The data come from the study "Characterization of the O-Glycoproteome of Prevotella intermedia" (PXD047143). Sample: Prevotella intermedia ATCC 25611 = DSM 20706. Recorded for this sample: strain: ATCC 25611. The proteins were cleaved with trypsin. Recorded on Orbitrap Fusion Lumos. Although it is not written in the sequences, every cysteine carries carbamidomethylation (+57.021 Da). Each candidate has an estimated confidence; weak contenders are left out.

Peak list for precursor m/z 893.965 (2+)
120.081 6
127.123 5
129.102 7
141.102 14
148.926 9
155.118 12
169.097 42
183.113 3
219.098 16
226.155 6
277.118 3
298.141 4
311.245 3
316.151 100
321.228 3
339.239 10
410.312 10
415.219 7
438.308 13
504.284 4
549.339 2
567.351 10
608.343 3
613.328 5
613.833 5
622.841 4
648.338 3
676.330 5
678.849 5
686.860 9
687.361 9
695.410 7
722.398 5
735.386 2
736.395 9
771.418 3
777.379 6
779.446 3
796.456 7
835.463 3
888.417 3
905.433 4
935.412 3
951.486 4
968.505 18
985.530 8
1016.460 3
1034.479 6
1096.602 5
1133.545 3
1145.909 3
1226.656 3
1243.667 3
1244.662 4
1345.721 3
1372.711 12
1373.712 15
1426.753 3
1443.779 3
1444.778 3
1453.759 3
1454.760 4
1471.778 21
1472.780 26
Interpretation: (+26)-KALVEQTGDKFEVPAE
Estimated confidence: 80%
Interpreted peaks: 120.081 F immonium, 127.123 a1, 141.102 int. PA-CO, 155.118 b1, 169.097 int. PA, 219.098 y2, 226.155 b2, 277.118 int. FE, 298.141 y3-H2O, 311.245 a3, 316.151 y3, 321.228 b3-H2O, 339.239 b3, 410.312 a4, 415.219 y4, 438.308 b4, 504.284 int. KFEV, 549.339 b5-H2O, 567.351 b5, 613.328 b11-H2O++, 613.833 b11-H2O++ 13C, 686.860 b12++, 687.361 b12++ 13C, 695.410 b6, 736.395 b13++, 796.456 b7, 835.463 b8-H2O, 951.486 b9-NH3, 968.505 b9, 1096.602 b10, 1243.667 b11, 1244.662 b11 13C, 1372.711 b12, 1373.712 b12 13C, 1443.779 a13, 1444.778 a13 13C, 1453.759 b13-H2O, 1454.760 b13-NH3, 1471.778 b13, 1472.780 b13 13C